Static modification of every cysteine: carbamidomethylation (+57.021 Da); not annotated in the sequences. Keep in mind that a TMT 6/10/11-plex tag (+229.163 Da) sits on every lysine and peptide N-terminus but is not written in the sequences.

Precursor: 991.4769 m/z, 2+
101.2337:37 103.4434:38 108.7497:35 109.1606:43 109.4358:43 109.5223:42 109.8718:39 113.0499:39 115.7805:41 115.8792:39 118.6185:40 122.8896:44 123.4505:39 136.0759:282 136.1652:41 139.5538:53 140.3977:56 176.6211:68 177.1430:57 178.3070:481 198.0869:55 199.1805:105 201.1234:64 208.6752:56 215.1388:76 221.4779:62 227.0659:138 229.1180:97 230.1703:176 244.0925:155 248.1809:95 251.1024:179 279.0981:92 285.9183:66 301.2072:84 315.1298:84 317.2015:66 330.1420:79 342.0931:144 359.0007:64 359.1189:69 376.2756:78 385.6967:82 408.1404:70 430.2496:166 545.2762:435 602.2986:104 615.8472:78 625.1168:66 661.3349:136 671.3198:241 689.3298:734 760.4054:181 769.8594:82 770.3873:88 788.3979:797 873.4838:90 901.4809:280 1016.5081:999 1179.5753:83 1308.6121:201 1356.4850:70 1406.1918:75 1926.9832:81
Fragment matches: 301.2072 b1 | 430.2496 b2 | 545.2762 b3 | 602.2986 b4 | 689.3298 b5 | 788.3979 b6 | 901.4809 b7 | 1016.5081 b8 | 1179.5753 b9 | 1308.6121 b10 | 315.1298 y3-H2O | 671.3198 b5-H2O | 770.3873 b6-H2O | 661.3349 a5 | 760.4054 a6 | 873.4838 a7 | 201.1234 internal ID-CO | 229.1180 internal ID | 244.0925 internal DQ | 251.1024 internal DY-CO | 279.0981 internal DY | 359.1189 internal DQD | 408.1404 internal DYE | 136.0759 Y immonium | 230.1703 whole tag
Putative peptide: AEDGSVIDYELIDQDA - 0.99
Formula: C82[13C]4H133N18[15N]O34; Monoisotopic mass: 1980.9367 Da; Precursor mass error: +1.3 ppm; Explained intensity: 67%; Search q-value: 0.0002; Observed mass: 1980.939 Da; Peptide ends: one end was not made by the enzyme

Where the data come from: The biological material was derived from Mus musculus. Gnotobiotic mice were colonized with a bacterial consortium, a fungal consortium, both, or kept germ-free to study how gut fungi change the host proteome. Jejunal tissue was analysed with TMT 6-plex labelling, with several samples mixed in each run. Sample details: material: jejunal tissue. Cleaved with trypsin. Measured on Orbitrap Fusion Lumos (HCD).